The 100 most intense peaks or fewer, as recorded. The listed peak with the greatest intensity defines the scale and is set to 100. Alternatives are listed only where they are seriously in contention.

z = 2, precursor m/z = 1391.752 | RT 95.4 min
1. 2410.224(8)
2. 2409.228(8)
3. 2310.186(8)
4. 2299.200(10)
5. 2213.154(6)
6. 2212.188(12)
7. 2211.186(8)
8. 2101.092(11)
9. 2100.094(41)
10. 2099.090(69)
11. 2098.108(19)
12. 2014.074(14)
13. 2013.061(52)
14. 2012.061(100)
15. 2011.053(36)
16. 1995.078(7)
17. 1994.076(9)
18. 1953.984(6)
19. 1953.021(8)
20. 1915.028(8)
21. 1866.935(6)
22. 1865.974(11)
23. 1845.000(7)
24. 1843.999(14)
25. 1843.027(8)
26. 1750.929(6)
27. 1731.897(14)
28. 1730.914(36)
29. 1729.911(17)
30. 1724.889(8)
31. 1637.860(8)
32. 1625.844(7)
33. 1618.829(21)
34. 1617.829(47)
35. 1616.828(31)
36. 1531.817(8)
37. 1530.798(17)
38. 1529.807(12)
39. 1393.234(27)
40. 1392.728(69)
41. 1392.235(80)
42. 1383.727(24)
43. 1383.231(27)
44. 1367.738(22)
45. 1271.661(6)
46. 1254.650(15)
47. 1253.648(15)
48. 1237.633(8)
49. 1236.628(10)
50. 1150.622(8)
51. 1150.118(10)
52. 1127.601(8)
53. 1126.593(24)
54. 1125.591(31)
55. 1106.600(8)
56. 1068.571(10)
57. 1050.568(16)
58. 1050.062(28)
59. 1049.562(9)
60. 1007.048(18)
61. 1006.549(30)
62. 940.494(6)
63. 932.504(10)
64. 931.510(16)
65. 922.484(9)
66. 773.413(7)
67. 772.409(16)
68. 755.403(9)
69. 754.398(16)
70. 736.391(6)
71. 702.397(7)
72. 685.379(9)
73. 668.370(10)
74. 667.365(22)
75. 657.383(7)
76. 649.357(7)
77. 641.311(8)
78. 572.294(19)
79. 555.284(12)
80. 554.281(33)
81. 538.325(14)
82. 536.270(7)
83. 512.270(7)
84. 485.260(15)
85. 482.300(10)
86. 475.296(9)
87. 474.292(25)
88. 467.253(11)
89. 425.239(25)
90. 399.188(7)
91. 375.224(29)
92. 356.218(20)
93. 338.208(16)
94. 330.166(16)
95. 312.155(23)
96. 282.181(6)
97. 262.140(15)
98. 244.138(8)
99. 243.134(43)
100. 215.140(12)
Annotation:
  262.140 y2
  375.224 y3
  474.292 y4
  702.397 y6
  931.510 y8
  1068.571 y9
  1125.591 y10
  1253.648 y11
  1529.807 y13
  1616.828 y14
  1729.911 y15
  2098.108 y19
  1049.562 y19(2+)
  2211.186 y20
  243.134 b2
  356.218 b3
  485.260 b4
  572.294 b5
  685.379 b6
  772.409 b7
  940.494 b9
  1953.021 b18
  1236.628 y11-NH3
  1994.076 y18-NH3
  338.208 b3-H2O
  467.253 b4-H2O
  554.281 b5-H2O
  667.365 b6-H2O
  754.398 b7-H2O
  922.484 b9-H2O
  215.140 a2
  657.383 a6
  1383.231 parent-NH3(2+)
  282.181 internal PAL
  312.155 internal LES-H2O
  330.166 internal LES
  482.300 internal PALLS
  244.138 b2 isotope
  475.296 y4 isotope
  555.284 b5-H2O isotope
  668.370 b6-H2O isotope
  755.403 b7-H2O isotope
  773.413 b7 isotope
  1126.593 y10 isotope
  1127.601 y10 2nd isotope
  1237.633 y11-NH3 isotope
  1254.650 y11 isotope
  1383.727 parent-NH3(2+) isotope
  1530.798 y13 isotope
  1617.829 y14 isotope
  1618.829 y14 2nd isotope
  1995.078 y18-NH3 isotope
  2212.188 y20 isotope
Putative IDs:
#1 ELLESISPALLSYLQGHTQEVVLDK (99%)
Monoisotopic mass: 2781.4800 Da
Cleavages seen: 19 of 24
Protein's organism: Mus musculus
Precursor neutral mass: 2781.489 Da

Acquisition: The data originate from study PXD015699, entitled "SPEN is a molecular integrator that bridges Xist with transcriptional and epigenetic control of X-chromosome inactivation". The origin of the sample is Mus musculus. Peptides were produced with trypsin as the protease. MS instrument: Q Exactive HF-X | fragmentation: HCD.